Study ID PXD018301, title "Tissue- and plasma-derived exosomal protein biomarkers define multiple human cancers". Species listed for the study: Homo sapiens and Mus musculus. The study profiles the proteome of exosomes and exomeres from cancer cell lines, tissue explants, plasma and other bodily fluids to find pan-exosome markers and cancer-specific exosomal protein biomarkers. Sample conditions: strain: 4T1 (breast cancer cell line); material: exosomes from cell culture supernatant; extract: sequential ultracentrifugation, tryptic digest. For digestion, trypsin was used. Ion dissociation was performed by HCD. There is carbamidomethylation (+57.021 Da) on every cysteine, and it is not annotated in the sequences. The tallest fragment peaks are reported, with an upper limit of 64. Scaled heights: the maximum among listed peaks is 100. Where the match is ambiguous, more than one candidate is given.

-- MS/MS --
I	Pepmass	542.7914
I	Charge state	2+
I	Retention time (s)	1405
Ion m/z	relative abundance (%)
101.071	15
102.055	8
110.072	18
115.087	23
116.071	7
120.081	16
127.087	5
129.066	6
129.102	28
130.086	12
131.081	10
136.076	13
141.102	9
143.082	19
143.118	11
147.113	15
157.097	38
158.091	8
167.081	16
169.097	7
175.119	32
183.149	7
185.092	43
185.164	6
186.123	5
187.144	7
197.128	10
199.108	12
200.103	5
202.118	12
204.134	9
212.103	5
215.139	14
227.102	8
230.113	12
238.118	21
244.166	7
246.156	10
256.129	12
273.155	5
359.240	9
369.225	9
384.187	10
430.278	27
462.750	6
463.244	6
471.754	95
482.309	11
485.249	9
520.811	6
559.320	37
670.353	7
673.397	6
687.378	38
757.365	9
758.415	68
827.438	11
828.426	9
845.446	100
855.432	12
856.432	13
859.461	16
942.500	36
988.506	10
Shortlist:
  AAPSAQEALAR (confidence 99%)
Modified residues: none; Chemical formula: C45H77N15O16; Explained intensity: 67%; Bond coverage: 9 of 10; Source protein: Charged multivesicular body protein 4c (Chmp4c, Q9D7F7); Neutral mass: 1083.568 Da; Residues whose order the peaks leave open: none
Annotation: 845.446 -> y8, 471.754 -> y9++, 758.415 -> y7, 185.092 -> internal-PS, 157.097 -> internal-PS-CO, 687.378 -> y6, 559.320 -> y5, 942.500 -> y9, 175.119 -> y1, 430.278 -> y4, 115.087 -> a2, 238.118 -> internal-APS-H2O, 143.082 -> b2, 167.081 -> internal-PS-H2O, 101.071 -> imm. Q, 256.129 -> internal-APS, 827.438 -> y8-H2O, 246.156 -> y2, 384.187 -> internal-PSAQ, 828.426 -> y8-NH3, 141.102 -> internal-AP-CO, 359.240 -> y3, 158.091 -> y1-NH3, 102.055 -> imm. E, 169.097 -> internal-AP, 670.353 -> y6-NH3, 463.244 -> y9-NH3++, 462.750 -> y9-H2O++, 200.103 -> internal-AQ